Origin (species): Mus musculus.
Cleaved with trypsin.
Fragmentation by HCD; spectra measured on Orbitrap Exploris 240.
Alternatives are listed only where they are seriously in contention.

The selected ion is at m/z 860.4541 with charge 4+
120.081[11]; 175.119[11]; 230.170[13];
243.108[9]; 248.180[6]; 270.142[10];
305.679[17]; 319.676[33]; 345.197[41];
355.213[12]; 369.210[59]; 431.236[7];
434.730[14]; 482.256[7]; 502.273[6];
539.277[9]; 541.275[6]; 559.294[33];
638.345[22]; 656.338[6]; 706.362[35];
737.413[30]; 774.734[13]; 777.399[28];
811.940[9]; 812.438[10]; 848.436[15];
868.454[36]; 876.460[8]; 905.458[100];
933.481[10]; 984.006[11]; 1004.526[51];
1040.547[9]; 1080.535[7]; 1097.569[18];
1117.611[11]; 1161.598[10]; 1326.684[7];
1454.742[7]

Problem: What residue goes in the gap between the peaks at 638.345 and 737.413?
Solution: They sit 99.068 apart, and that matches valine (V) (residue mass 99.068).

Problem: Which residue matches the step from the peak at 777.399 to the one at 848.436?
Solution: The residue matching the gap of 71.037 is alanine (A), residue mass 71.037.

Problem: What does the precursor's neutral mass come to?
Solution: 3437.787 Da, i.e. (m/z − 1.00728) × 4.

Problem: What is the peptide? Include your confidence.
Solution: (tmt)-N(deam)HGVVMPDANK(tmt)ENTLNQLVGAAFGAAGQR
How sure: confident, 99%

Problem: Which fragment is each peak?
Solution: 905.46 y10 | 369.21 b5(2+) | 1004.53 y11 | 345.20 b1 | 868.45 b6 | 706.36 y7 | 319.68 b4(2+) | 559.29 y6 | 737.41 b5 | 777.40 y8 | 638.35 b4 | 1097.57 b16(2+) | 848.44 y9 | 434.73 b6(2+) | 774.73 b17(3+) | 230.17 tag ion | 984.01 b14(2+) | 175.12 y1 | 1117.61 y12 | 120.08 imm F | 1161.60 b17(2+) | 933.48 b13(2+) | 812.44 b11(2+) 13C | 270.14 b3(2+) | 539.28 b3 | 1040.55 b15(2+) | 243.11 internal NQ | 811.94 b11(2+) | 876.46 b12(2+) | 431.24 y4 | 482.26 b2 | 1080.54 b8 | 502.27 y5 | 656.34 b14(3+)

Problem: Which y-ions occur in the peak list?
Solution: y1, y4, y5, y6, y7, y8, y9, y10, y11 and y12.

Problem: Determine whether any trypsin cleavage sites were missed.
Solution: missed=1; after K11.